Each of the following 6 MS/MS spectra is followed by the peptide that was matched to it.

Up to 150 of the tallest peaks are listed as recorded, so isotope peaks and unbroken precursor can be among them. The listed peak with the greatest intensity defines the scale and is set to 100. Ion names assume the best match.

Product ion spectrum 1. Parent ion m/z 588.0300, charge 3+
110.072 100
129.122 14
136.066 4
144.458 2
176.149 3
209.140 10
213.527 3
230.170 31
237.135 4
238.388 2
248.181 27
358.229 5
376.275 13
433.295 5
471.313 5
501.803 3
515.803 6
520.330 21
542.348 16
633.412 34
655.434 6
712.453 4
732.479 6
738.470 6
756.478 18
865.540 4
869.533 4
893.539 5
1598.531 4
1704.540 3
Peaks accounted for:
- y1 +K[+229.1629], 376.275
- y2 +G, 433.295
- y3 +S, 520.330
- y4 +L, 633.412
- y5 +V, 732.479
- y6 +H, 869.533
- b1 +[+229.1629]-Q, 358.229
- b2 +L, 471.313
- b3 +A, 542.348
- b4 +I, 655.434
- b5 +T, 756.478
- b6 +H, 893.539
- b7^2 +H, 515.803
- b5-H2O, 738.470
- a6, 865.540
- int(HV-CO), 209.140
- int(HV), 237.135
- imm(H), 110.072
- whole tag, 230.170
Top hit: [+229.1629]-QLAITHHVLSGK[+229.1629]
Reliability: 0.99

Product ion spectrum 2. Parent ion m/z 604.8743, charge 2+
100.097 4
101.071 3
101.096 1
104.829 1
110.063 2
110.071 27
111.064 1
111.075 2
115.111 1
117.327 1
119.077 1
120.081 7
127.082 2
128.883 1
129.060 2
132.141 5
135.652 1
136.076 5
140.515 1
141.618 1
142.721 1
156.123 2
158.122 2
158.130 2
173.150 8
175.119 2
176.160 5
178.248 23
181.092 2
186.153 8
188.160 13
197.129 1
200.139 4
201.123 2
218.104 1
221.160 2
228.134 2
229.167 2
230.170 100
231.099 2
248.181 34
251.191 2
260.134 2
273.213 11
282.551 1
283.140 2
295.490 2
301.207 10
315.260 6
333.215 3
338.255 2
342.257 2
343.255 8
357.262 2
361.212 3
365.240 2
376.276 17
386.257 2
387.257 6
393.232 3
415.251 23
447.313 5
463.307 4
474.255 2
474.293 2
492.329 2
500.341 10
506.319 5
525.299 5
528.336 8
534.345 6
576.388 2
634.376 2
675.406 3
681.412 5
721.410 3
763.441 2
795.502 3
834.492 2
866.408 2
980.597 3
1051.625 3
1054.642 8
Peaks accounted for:
- y1 +K[+229.1629], 376.276
- y2 +A, 447.313
- y3 +S, 534.345
- y4 +F, 681.412
- b1 +[+229.1629]-A, 301.207
- b2 +N, 415.251
- b3 +I, 528.336
- b4 +F, 675.406
- a1, 273.213
- a2, 387.257
- a3, 500.341
- imm(F), 120.081
- whole tag, 230.170
Top hit: [+229.1629]-ANIFSAK[+229.1629]
Reliability: 0.95

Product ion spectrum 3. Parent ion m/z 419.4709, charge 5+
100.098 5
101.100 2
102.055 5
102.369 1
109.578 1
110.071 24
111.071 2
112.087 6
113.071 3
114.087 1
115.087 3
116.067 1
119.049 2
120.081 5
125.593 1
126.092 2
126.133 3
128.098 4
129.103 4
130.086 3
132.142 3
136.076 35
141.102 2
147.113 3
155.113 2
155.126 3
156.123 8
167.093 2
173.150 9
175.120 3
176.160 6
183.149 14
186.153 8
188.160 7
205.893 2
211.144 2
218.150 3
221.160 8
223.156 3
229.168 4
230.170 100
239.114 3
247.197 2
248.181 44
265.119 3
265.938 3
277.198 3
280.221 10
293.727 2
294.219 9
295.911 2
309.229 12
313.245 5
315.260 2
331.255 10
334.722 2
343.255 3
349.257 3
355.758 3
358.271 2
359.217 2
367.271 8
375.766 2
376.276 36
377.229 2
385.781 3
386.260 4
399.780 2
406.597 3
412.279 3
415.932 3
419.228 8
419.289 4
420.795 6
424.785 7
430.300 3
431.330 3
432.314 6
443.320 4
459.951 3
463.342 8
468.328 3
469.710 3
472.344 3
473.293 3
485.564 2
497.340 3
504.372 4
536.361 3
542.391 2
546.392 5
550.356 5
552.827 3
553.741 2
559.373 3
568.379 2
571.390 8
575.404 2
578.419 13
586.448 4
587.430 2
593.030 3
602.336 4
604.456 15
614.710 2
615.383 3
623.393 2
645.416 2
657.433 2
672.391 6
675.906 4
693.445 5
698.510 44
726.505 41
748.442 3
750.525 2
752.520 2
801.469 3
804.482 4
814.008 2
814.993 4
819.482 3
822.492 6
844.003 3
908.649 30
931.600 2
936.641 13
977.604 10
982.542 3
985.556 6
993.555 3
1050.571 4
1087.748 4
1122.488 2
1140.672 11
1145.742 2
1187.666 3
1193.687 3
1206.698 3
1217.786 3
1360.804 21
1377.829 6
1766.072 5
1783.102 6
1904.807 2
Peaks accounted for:
- y1 +K[+229.1629], 376.276
- y2^2 +K[+229.1629], 367.271
- y3^2 +D, 424.785
- y4 +E, 977.604
- y5 +Y, 1140.672
- y7^2 +PI, 675.906
- b1 +[+229.1629]-K[+229.1629], 587.430
- b1^2, 294.219
- b6^2, 623.393
- b6^3, 415.932
- b7 +D, 1360.804
- b2-NH3, 726.505
- b3-NH3^2, 412.279
- b4-NH3, 936.641
- b4-H2O^2, 468.328
- b5-NH3^2, 550.356
- b7-NH3^2, 672.391
- int(EDK[+229.1629]), 602.336
- imm(E), 102.055
- imm(R-NH3), 112.087
- imm(Y), 136.076
- whole tag, 230.170
- reporter, 126.133
Top hit: [+229.1629]-K[+229.1629]RPIYEDK[+229.1629]K[+229.1629]
Reliability: 0.99

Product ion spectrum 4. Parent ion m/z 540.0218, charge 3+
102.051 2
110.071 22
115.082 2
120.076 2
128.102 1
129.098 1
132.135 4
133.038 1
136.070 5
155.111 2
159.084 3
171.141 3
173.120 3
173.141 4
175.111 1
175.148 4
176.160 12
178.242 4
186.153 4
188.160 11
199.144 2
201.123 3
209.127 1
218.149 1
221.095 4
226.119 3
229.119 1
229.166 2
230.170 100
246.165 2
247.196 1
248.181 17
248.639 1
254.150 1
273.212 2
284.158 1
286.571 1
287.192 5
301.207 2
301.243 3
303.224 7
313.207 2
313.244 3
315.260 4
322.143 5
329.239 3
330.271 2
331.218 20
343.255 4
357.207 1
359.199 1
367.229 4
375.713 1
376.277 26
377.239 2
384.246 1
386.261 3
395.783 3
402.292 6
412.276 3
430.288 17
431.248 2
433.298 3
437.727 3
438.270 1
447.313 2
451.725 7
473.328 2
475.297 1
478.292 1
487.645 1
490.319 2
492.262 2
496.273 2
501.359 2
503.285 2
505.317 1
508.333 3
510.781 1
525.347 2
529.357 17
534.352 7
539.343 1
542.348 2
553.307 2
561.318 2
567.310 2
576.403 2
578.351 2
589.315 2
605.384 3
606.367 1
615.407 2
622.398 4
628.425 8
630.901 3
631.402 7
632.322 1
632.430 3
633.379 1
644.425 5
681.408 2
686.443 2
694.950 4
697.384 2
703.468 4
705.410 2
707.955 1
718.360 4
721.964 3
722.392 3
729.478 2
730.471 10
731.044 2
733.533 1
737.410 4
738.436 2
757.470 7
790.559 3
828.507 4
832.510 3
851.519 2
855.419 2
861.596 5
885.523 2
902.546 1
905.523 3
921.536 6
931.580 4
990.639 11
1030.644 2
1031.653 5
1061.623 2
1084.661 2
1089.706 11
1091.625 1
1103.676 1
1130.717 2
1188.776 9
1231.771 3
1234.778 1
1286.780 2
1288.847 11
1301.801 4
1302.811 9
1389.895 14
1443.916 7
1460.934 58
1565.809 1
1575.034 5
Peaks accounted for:
- y1 +K[+229.1629], 376.277
- y2 +K[+229.1629], 733.533
- y3 +G, 790.559
- y3^2, 395.783
- y4 +A, 861.596
- y5 +E, 990.639
- y6 +V, 1089.706
- y7 +V, 1188.776
- y8^2 +V, 644.425
- b1 +[+229.1629]-T, 331.218
- b2 +V, 430.288
- b3 +V, 529.357
- b4 +V, 628.425
- b5 +E, 757.470
- b6 +A, 828.507
- b7 +G, 885.523
- b2-H2O, 412.276
- a1, 303.224
- a2, 402.292
- a3, 501.359
- a5, 729.478
- precursor-NH3^3, 534.352
- whole tag, 230.170
Top hit: [+229.1629]-TVVVEAGK[+229.1629]K[+229.1629]
Reliability: 0.99

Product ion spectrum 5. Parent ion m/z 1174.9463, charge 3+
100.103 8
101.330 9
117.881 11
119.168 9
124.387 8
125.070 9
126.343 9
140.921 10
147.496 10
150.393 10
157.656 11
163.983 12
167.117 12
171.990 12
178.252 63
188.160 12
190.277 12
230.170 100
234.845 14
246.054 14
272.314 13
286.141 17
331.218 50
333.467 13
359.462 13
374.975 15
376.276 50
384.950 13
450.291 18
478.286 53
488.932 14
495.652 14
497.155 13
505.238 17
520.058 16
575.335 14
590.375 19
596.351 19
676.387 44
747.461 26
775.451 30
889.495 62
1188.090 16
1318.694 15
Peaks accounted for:
- y1 +K[+229.1629], 376.276
- y3 +VD, 590.375
- y6^2 +K[+229.1629]ED, 596.351
- b1 +[+229.1629]-T, 331.218
- b2 +F, 478.286
- b3 +P, 575.335
- b4 +T, 676.387
- b5 +V, 775.451
- b6 +N, 889.495
- a2, 450.291
- a5, 747.461
- int(PST), 286.141
- whole tag, 230.170
Top hit: [+229.1629]-TFPTVNPSTGEVIC[+57.0215]QVAEGDK[+229.1629]EDVDK[+229.1629]
Reliability: 0.90

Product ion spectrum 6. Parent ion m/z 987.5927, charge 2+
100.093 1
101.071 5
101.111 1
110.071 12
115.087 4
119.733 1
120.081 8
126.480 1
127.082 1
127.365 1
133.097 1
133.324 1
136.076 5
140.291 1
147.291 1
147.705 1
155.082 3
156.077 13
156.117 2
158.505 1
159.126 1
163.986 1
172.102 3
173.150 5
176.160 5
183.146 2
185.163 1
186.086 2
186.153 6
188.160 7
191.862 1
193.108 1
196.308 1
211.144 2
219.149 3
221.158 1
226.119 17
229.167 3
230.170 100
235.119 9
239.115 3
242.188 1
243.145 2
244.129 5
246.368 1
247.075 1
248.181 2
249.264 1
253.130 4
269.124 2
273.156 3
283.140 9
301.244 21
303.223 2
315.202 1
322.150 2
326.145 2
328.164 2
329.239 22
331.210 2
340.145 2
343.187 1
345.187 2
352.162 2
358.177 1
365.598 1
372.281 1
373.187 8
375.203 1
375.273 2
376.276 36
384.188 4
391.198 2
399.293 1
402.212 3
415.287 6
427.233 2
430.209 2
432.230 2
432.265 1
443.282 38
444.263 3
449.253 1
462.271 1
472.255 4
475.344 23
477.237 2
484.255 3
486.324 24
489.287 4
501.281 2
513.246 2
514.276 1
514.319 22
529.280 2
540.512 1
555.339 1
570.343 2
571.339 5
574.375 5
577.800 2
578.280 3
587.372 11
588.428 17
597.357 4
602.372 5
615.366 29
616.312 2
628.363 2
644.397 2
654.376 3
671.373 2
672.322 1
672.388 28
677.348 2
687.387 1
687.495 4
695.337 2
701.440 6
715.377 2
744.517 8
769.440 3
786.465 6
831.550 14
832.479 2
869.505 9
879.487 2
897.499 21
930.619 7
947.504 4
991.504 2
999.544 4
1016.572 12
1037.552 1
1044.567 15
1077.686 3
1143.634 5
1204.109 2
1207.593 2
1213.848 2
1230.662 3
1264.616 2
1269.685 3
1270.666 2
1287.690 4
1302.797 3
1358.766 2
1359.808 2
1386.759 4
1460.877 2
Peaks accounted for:
- y1 +K[+229.1629], 376.276
- y2 +V, 475.344
- y3 +I, 588.428
- y4 +V, 687.495
- y5 +G, 744.517
- y6 +S, 831.550
- y7 +V, 930.619
- y8 +F, 1077.686
- y10 +PQ, 1302.797
- y11 +G, 1359.808
- y12 +T, 1460.877
- b1 +[+229.1629]-V, 329.239
- b2 +N, 443.282
- b3 +A, 514.319
- b4 +T, 615.366
- b5 +G, 672.388
- b6 +P, 769.440
- b7 +Q, 897.499
- b8 +F, 1044.567
- b9 +V, 1143.634
- b10 +S, 1230.662
- b11 +G, 1287.690
- b12 +V, 1386.759
- b4-H2O, 597.357
- b5-H2O, 654.376
- b7-H2O, 879.487
- b11-H2O, 1269.685
- b11-NH3, 1270.666
- a1, 301.244
- a2, 415.287
- a3, 486.324
- a4, 587.372
- a5, 644.397
- a7, 869.505
- a8, 1016.572
- a12, 1358.766
- int(GP), 155.082
- int(NA), 186.086
- int(PQ), 226.119
- int(VSG), 244.129
- int(GPQ), 283.140
- int(PQF), 373.187
- int(QFV), 375.203
- int(TGPQ), 384.188
- int(FVSG), 391.198
- int(GPQF), 430.209
- int(PQFV), 472.255
- int(PQFVSG), 616.312
- imm(Q), 101.071
- imm(F), 120.081
- whole tag, 230.170
Top hit: [+229.1629]-VNATGPQFVSGVIVK[+229.1629]
Reliability: 0.99

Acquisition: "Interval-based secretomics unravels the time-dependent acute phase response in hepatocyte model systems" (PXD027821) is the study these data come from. Species: Homo sapiens. Digestion of the proteins employed trypsin. Data acquired on Q Exactive.